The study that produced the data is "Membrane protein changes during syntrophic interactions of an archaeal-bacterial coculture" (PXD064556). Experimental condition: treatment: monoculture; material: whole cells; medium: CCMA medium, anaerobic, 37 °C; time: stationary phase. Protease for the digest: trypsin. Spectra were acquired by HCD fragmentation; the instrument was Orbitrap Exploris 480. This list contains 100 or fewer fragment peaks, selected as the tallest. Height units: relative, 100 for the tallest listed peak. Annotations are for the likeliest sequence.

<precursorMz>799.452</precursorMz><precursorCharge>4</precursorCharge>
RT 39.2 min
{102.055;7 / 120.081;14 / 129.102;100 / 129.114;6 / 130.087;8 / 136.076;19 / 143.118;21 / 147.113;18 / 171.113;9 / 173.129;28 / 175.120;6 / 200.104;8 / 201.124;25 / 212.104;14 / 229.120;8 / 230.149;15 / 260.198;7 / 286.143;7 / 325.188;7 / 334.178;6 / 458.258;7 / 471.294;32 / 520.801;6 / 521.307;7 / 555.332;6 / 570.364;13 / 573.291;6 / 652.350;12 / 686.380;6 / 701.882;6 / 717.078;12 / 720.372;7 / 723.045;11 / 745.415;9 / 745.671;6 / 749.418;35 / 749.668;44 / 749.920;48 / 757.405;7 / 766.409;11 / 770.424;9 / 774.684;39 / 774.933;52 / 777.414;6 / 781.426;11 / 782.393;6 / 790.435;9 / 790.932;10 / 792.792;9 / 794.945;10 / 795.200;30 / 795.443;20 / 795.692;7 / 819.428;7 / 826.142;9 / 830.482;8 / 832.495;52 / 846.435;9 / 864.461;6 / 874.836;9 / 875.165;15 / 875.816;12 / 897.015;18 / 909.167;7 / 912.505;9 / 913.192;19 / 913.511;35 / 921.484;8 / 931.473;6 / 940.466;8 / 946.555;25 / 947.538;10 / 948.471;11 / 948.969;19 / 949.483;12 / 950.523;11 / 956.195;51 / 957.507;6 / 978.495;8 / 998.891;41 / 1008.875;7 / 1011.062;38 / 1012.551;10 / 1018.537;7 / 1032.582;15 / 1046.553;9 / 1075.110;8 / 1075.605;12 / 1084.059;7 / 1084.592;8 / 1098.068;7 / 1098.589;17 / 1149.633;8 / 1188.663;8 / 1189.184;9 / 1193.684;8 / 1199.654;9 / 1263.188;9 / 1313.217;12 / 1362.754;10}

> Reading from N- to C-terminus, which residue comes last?
Lysine (K)

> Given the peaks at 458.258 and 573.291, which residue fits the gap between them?
They sit 115.033 apart, and that matches aspartate (D) (residue mass 115.027).

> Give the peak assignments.
Imm-E	102.055
Imm-F	120.081
y1-H2O	129.102
Imm-R	129.114
y1-NH3	130.087
GL-CO internal	143.118
y1	147.113
GL internal	171.113
a2	173.129
b2	201.124
PN internal	212.104
EV internal	229.120
TK internal	230.149
y2	260.198
PNI internal	325.188
b4	458.258
y4	471.294
y15^3	555.332
y5	570.364
b5	573.291
b12^2	652.350
b13^2	701.882
y19^3	717.078
y27^4	749.418
y27^4 13C	749.668
y27^4 13C2	749.920
b14-H2O^2	757.405
b14^2	766.409
y28^4	774.684
y28^4 13C	774.933
y22^3	792.792
precursor-H2O^4	794.945
precursor-NH3^4	795.200
b7	819.428
y15^2	832.495
y24^3	874.836
y24^3 13C	875.165
b24^3	875.816
y16^2	897.015
y25^3	913.192
y17^2	946.555
b18^2	950.523
y26^3	956.195
y27^3	998.891
y18^2	1011.062
y28^3	1032.582
b10	1046.553
y19^2	1075.110
y19^2 13C	1075.605
b24^2	1313.217
b25^2	1362.754

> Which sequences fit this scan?
VTKEDFVGGLKEVEPSALREVLVEVPNIK [99%]